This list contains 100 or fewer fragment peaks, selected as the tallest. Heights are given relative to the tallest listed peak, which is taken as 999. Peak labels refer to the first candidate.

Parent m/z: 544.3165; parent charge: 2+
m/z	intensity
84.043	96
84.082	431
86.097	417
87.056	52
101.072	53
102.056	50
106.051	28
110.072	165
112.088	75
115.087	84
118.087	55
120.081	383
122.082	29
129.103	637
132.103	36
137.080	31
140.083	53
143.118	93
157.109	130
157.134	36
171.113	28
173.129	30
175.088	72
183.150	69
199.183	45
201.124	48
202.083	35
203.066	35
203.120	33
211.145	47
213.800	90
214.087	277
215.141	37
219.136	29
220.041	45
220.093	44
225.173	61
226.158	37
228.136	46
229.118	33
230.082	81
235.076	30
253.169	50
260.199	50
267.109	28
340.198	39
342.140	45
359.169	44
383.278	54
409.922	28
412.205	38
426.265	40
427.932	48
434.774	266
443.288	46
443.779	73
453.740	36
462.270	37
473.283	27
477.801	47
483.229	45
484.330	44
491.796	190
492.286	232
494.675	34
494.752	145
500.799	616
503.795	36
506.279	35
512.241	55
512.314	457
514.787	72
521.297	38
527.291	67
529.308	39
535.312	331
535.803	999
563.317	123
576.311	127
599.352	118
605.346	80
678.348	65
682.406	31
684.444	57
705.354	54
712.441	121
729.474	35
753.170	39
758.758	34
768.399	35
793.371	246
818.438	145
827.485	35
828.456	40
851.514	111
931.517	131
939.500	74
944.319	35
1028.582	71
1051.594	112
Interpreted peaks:
y1 +S 106.051
y2 +N 220.093
y5 +SLR 576.311
y6 +E 705.354
y7 +I 818.438
y8 +L 931.517
b3 +RLI 383.278
b4 +E 512.314
b5 +S 599.352
b6 +L 712.441
b7 2+ +R 434.774
b8 2+ +N 491.796
y2-H2O 202.083
y2-NH3 203.066
y3-NH3 359.169
b2-NH3 253.169
b7-NH3 851.514
b7-NH3 2+ 426.265
a6 684.444
precursor-H2O 2+ 535.312
precursor-NH3 2+ 535.803
E-H2O immonium 84.043
L/I immonium 86.097
N immonium 87.056
E immonium 102.056
R-NH3 immonium 112.088
Peptide matches:
1. RLIESLRNS - 99%
Modifications: none
Calculated mass: 1086.6146 Da
Error: +3.6 ppm
Matched intensity: 39%
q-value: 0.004
Protein: Vacuolar protein sorting-associated protein 37A (VPS37A, Q8NEZ2)
Residues: 31-39
Residues whose order the peaks leave open: none
Apparently also in the isolation window: FM(+15.99)DDTSRSI (2+, m/z 544.24): y1 132.103, y2 219.136, y4 462.270, y5 563.317, y6 678.348, y7 793.371

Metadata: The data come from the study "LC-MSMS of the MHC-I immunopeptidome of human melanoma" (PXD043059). The sample originates from Homo sapiens. Sample conditions: extract: MHC class I immunoprecipitated peptides. Data were acquired on peptides that had not been treated with a protease. Analysis was carried out on orbitrap.